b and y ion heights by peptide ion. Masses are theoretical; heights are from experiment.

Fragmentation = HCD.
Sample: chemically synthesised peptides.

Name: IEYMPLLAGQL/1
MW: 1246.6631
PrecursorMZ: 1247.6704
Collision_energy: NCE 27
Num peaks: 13
243.1339 5 b2
406.1973 23 b3
501.3031 15 y5
537.2377 11 b4
634.2905 9 b5
711.4399 100 y7
747.3746 32 b6
842.4804 15 y8
860.4586 27 b7
931.4957 25 b8
988.5172 9 b9
1005.5438 8 y9
1116.5758 13 b10

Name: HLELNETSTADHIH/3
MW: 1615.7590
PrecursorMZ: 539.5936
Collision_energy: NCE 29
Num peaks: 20
156.0768 31 y1
251.1503 54 b2
269.1608 7 y2
347.1694 21 y6 2+
368.6848 20 b6 2+
380.1928 28 b3
390.6854 32 y7 2+
406.2197 19 y3
419.2087 19 b7 2+
441.2092 24 y8 2+
493.2769 37 b4
513.2485 7 b9 2+
521.2466 36 y4
592.2838 54 y5
607.3198 78 b5
693.3315 70 y6
736.3624 95 b6
780.3635 100 y7
837.4101 19 b7
881.4112 35 y8

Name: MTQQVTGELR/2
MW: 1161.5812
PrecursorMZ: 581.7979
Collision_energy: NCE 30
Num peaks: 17
175.1190 7 y1
233.0954 13 b2
288.1610 2 y5 2+
288.2030 21 y2
337.6952 2 y6 2+
361.1540 7 b3
417.2456 4 y3
465.7538 7 y8 2+
474.2671 29 y4
489.2126 14 b4
516.2776 6 y9 2+
575.3148 100 y5
588.2810 6 b5
674.3832 70 y6
802.4418 78 y7
930.5003 39 y8
1031.5480 12 y9

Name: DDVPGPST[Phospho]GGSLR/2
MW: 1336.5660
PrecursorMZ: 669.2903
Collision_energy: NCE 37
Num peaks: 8
175.1190 58 y1
231.0612 76 b2
375.2350 9 y3
427.6920 28 y8 2+
432.2565 15 y4
489.2780 100 y5
504.7291 59 y10 2+
1008.4510 43 y10

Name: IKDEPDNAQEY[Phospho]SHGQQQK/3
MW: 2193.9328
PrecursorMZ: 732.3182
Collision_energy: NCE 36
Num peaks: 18
147.1128 26 y1
242.1863 25 b2
275.1714 7 y2
357.2133 30 b3
403.2299 7 y3
442.2114 6 b8 2+
486.2558 9 b4
588.3100 68 y5
692.2769 12 b11 2+
725.3689 40 y6
749.3096 28 y12 2+
806.8230 10 y13 2+
812.4009 50 y7
855.3494 100 y14 2+
883.4156 7 b8
977.3842 20 y16 2+
1055.4305 38 y8
1184.4731 34 y9

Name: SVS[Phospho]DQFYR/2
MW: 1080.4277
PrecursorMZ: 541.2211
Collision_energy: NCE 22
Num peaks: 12
175.1190 10 y1
187.1077 47 b2
338.1823 13 y2
354.1061 6 b3
469.1330 2 b4
485.2507 18 y3
497.7051 5 y7 2+
597.1916 2 b5
613.3093 13 y4
728.3362 12 y5
744.2600 2 b6
895.3346 100 y6

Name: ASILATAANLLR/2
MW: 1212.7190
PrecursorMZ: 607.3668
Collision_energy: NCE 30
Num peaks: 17
159.0764 3 b2
175.1190 8 y1
272.1605 23 b3
288.2030 5 y2
379.7296 1 y7 2+
385.2445 16 b4
401.2871 3 y3
456.2816 4 b5
471.7902 1 y9 2+
515.3300 9 y4
557.3293 2 b6
586.3671 28 y5
657.4042 33 y6
758.4519 82 y7
829.4890 100 y8
942.5731 45 y9
1055.6571 2 y10

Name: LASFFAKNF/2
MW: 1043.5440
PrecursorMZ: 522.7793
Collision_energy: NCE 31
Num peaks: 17
166.0863 21 y1
185.1284 100 b2
272.1605 27 b3
280.1292 18 y2
313.6685 4 y5 2+
387.2027 5 y6 2+
408.2242 42 y3
430.7187 2 y7 2+
479.2613 42 y4
566.2973 2 b5
626.3297 61 y5
637.3344 2 b6
765.4294 2 b7
773.3981 15 y6
860.4301 50 y7
879.4723 7 b8
931.4672 19 y8

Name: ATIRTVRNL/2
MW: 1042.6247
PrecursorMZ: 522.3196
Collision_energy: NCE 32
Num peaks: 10
173.0921 38 b2
246.1448 25 y2
399.7509 88 b7 2+
402.2459 12 y3
436.2773 12 y7 2+
442.2773 25 b4
456.7723 100 b8 2+
501.3144 38 y4
602.3621 88 y5
642.3933 25 b6

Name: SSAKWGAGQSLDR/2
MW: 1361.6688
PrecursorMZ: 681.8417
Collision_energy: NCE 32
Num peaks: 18
175.0713 2 b2
175.1190 13 y1
374.2034 10 b4
490.2620 4 y4
559.2911 22 y10 2+
560.2827 22 b5
594.8096 11 y11 2+
617.3042 5 b6
618.3206 3 y5
638.3256 1 y12 2+
675.3420 16 y6
688.3413 3 b7
746.3792 13 y7
803.4006 92 y8
873.4213 1 b9
989.4799 100 y9
1117.5748 7 y10
1188.5643 4 b12

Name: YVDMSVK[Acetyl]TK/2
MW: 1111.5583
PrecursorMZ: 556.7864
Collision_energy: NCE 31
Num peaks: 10
147.1128 2 y1
248.1605 4 y2
263.1390 17 b2
378.1660 14 b3
418.2660 15 y3
517.3344 7 y4
604.3665 19 y5
735.4069 19 y6
850.4339 100 y7
949.5023 12 y8